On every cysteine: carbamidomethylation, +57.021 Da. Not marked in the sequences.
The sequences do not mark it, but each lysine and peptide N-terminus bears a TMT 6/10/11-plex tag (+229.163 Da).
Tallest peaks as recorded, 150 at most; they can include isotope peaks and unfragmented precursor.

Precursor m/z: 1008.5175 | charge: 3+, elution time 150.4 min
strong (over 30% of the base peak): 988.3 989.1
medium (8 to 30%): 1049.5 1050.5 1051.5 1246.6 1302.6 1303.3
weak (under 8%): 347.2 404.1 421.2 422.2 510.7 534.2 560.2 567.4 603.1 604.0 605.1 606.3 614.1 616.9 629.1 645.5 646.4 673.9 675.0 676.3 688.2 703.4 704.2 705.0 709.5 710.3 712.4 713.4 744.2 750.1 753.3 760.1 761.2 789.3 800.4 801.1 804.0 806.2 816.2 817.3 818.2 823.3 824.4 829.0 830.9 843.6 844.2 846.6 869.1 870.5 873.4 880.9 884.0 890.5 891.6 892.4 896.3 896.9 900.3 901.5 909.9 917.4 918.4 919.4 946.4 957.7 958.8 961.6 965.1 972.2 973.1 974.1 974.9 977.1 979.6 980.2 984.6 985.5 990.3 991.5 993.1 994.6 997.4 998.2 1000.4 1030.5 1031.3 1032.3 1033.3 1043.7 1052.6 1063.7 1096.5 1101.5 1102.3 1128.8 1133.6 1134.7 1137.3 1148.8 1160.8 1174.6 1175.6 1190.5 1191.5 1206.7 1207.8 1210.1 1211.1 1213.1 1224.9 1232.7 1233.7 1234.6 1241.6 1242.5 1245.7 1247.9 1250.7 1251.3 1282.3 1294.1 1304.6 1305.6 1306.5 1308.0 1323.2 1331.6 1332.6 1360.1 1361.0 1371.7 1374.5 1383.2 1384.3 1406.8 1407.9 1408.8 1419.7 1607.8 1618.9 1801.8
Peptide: CPDVDGFLVGGASLKPEFAAICQN - 90%
Molecular formula: C128[13C]8H213N31[15N]2O40S2
Intensity explained: 34%
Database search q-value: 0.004
Species: Paratrimastix pyriformis
Peptide ends: one end was not made by the enzyme
Peaks accounted for: b15(2+) = 988.3, y9 = 1049.5, b21(2+) = 1302.6, y3 = 421.2, b9(2+) = 616.9, b17(2+) = 1101.5, y15(2+) = 896.9, y10 = 1406.8, y3 M+1 = 422.2

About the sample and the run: The sample is from Paratrimastix pyriformis. Sample conditions: material: cells; tmt channels: differential centrifugation subcellular fractions (LOPIT). Digestion enzyme: trypsin. Instrument used: Orbitrap Fusion. Fragmentation used: CID. Fragments were measured at unit resolution, so match them within 0.5 m/z.